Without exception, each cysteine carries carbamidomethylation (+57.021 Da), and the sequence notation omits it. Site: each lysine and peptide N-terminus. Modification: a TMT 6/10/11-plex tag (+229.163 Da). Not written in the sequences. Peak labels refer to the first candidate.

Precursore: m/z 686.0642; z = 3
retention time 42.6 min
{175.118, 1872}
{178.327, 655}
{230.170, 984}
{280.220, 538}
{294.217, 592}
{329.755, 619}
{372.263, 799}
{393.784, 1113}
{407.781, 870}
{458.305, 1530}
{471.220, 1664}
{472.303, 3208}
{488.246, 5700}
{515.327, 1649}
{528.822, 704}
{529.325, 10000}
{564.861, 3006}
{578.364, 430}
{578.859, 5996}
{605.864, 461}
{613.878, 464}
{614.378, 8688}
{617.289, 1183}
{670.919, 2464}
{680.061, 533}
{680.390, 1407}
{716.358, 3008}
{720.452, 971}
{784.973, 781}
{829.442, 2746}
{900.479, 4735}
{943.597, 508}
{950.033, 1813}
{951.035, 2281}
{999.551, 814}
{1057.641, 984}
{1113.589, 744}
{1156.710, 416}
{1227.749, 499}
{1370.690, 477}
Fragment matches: y1+ 175.12; cleaved tag 230.17; b1++ 294.22; b3++ 372.26; b4++ 407.78; y4-NH3+ 471.22; b5++ 472.30; y4+ 488.25; b6++ 529.33; b7++ 578.86; b8-NH3++ 605.86; b8++ 614.38; y5+ 617.29; b9++ 670.92; precursor-H2O+++ 680.06; precursor-NH3+++ 680.39; y6+ 716.36; b10++ 720.45; b11++ 784.97; y7+ 829.44; y8+ 900.48; b5+ 943.60; y9+ 999.55; b6+ 1057.64; y10+ 1113.59; b7+ 1156.71; b8+ 1227.75; y13+ 1370.69
Call: KVGAENVAIVEPSER
How sure: 0.99
Monoisotopic mass: 2055.1730 Da; Mass error: -1.1 ppm; Intensity explained: 81%; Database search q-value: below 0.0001; Protein's organism: Homo sapiens; Precursor neutral mass: 2055.171 Da

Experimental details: The sample originates from Homo sapiens. Sample details: material: cultured cells. Peptides were generated by digestion with trypsin. Measured on Orbitrap Fusion Lumos (HCD).